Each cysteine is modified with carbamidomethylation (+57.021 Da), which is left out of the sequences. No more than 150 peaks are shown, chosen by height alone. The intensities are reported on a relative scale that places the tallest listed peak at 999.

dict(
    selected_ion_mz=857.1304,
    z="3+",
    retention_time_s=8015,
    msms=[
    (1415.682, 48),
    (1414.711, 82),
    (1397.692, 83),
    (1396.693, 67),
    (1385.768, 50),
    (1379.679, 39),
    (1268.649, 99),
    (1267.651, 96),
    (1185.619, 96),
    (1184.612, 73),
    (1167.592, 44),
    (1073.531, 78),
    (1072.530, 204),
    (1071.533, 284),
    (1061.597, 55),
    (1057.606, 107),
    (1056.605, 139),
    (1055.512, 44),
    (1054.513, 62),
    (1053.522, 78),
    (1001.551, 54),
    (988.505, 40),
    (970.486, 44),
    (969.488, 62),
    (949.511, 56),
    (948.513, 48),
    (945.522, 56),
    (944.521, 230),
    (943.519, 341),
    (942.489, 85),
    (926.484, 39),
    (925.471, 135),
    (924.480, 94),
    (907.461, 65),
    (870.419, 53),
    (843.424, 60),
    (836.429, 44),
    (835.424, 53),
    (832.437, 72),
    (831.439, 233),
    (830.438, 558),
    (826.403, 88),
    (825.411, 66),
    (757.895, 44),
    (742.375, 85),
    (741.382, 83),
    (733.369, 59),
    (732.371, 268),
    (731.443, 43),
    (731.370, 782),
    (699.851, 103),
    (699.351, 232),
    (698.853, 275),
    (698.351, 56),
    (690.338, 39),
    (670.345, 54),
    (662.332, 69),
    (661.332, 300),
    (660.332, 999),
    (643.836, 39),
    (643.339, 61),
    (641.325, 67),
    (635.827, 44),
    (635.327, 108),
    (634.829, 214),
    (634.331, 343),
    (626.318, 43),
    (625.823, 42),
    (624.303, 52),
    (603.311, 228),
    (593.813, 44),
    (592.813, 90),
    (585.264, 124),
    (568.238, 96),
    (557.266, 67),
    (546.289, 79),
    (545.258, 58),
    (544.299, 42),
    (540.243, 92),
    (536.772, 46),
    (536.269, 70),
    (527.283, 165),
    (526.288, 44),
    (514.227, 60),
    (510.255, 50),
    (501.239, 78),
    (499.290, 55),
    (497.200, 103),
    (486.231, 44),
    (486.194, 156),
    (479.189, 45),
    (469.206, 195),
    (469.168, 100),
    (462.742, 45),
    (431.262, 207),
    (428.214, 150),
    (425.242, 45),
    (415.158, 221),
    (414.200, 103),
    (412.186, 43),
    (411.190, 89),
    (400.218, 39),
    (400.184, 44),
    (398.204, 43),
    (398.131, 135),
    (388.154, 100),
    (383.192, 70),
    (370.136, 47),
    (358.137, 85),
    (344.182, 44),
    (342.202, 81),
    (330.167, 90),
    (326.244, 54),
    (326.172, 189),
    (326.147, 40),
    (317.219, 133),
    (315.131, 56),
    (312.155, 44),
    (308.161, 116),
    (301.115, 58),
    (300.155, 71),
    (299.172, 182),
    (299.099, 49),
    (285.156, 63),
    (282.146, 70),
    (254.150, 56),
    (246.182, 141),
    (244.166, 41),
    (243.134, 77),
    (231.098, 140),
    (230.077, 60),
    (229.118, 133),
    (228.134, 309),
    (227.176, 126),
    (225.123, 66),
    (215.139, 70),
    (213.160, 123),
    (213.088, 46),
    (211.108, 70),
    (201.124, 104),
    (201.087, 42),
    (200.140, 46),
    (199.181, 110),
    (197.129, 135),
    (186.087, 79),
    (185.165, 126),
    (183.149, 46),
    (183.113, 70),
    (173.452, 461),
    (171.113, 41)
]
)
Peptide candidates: {"LNAEVNTTVELTEVLLVAGGDNAVK": "near certain"}
Calculated mass: 2568.3647 Da
Precursor error: +1.8 ppm
Share of listed intensity explained: 65%
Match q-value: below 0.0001
Source protein: Large ribosomal subunit protein bL21 (rplU, Q8REI5)
Residues: 25-49
Taxon: Fusobacterium nucleatum
Neutral mass: 2568.369 Da
Assigned peaks:
y2 246.18
y3 317.22
y4 431.26
y5 546.29
y6 603.31
y7 660.33
y8 731.37
y9 830.44
y10 943.52
y11 1056.61
y14 1385.77
b2 228.13
b3 299.17
b4 428.21
b5 527.28
b6 641.33
b7 742.38
b8 843.42
b9 942.49
b10 1071.53
b11 1184.61
b13 1414.71
b2-NH3 211.11
b3-NH3 282.15
b4-NH3 411.19
b5-NH3 510.26
b6-NH3 624.30
b8-H2O 825.41
b8-NH3 826.40
b9-H2O 924.48
b9-NH3 925.47
b10-H2O 1053.52
b11-NH3 1167.59
b12-H2O 1267.65
b12-NH3 1268.65
b13-H2O 1396.69
b13-NH3 1397.69
a2 200.14
a4 400.22
a5 499.29
int VA 171.11
int TV-H2O 183.11
int VL-CO 185.17
int NA 186.09
int LT-H2O 197.13
int LL-CO 199.18
int AE 201.09
int TV 201.12
int TE-H2O 213.09
int VL 213.16
int LT 215.14
int EL-H2O 225.12
int LL 227.18
int EV 229.12
int DN 230.08
int TE 231.10
int EL 243.13
int NAV 285.16
int AEV 300.16
int DNA 301.12
int TVE-H2O 312.16
int NAE 315.13
int ELT-H2O 326.17
int VLL 326.24
int TVE 330.17
int VEL 342.20
int ELT 344.18
int GDNA 358.14
int DNAV 400.18
int NAEV 414.20
y7+i 661.33
y7+2i 662.33
y8+i 732.37
y8+2i 733.37
y9+i 831.44
y9+2i 832.44
y10+i 944.52
y10+2i 945.52
y11+i 1057.61
b10+i 1072.53
b10+2i 1073.53
b11+i 1185.62

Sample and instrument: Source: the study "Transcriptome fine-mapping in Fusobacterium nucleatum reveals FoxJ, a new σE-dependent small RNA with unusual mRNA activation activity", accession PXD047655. The specimen is from Fusobacterium nucleatum subsp. nucleatum ATCC 23726. Recorded for this sample: strain: ATCC 23726; material: cells; genome: NZ_CP028109.1. Protease used: trypsin. The spectra come from Orbitrap Fusion, and fragmentation was by HCD.